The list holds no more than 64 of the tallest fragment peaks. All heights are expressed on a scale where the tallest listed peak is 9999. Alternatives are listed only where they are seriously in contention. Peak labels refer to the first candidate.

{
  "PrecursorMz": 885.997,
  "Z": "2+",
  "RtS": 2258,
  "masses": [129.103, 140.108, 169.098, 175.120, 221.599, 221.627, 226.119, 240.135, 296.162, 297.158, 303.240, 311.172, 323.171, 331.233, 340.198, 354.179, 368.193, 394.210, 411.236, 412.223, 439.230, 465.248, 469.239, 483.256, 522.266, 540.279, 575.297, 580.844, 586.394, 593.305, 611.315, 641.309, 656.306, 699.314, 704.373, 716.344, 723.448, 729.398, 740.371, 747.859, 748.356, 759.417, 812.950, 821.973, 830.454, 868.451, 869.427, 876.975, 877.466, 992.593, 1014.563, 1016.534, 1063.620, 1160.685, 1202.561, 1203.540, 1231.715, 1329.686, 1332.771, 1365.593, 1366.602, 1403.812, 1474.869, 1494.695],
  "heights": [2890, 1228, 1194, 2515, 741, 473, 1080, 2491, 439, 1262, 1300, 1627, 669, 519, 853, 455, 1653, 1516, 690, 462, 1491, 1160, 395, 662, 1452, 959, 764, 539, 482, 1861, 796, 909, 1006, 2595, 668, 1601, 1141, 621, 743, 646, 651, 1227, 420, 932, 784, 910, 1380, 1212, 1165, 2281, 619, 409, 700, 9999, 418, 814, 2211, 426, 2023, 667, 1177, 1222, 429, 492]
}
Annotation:
331.233	y2 +K[Propionyl]K
586.394	y4 +K[Propionyl]A
723.448	y5 +H
992.593	y8 +PTA
1063.620	y9 +A
1160.685	y10 +P
580.844	y10^2
1231.715	y11 +A
1332.771	y12 +T
1403.812	y13 +A
821.973	y16^2 +PAA
226.119	b3 +GAP
297.158	b4 +A
368.193	b5 +A
439.230	b6 +A
540.279	b7 +T
611.315	b8 +A
593.305	b14^2
812.950	b17^2 +K[Propionyl]AK[Propionyl]
129.103	y1-H2O
729.398	y14-NH3^2
522.266	b7-H2O
340.198	a5
411.236	a6
169.098	int(AP)
240.135	int(APA)
311.172	int(APAA)
412.223	int(PAAAT)
483.256	int(PAAATA)
575.297	int(PAPTAH)
Sequences that fit:
  GAPAAATAPAPTAHK[Propionyl]AK[Propionyl]K (0.85)
PTMs: propionylation on K15 and propionylation on K17 | Bonds covered: 13 of 17 | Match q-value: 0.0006 | Protein match: Histone H1.10 (H1-10, Q92522) | Protein positions: 129-146 | Organism: Homo sapiens | Measured neutral mass: 1769.979 Da

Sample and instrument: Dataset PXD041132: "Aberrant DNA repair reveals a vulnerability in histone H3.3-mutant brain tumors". Organism: Homo sapiens. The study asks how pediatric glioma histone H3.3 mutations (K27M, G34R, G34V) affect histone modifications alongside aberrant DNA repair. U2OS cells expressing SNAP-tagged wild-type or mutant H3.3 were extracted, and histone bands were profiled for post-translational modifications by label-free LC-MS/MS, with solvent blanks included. Sample conditions: strain: U2OS; material: cells (histone gel bands from total extract). Peptides were produced with trypsin as the protease. For these measurements the instrument was Q Exactive HF and fragmentation was done by HCD.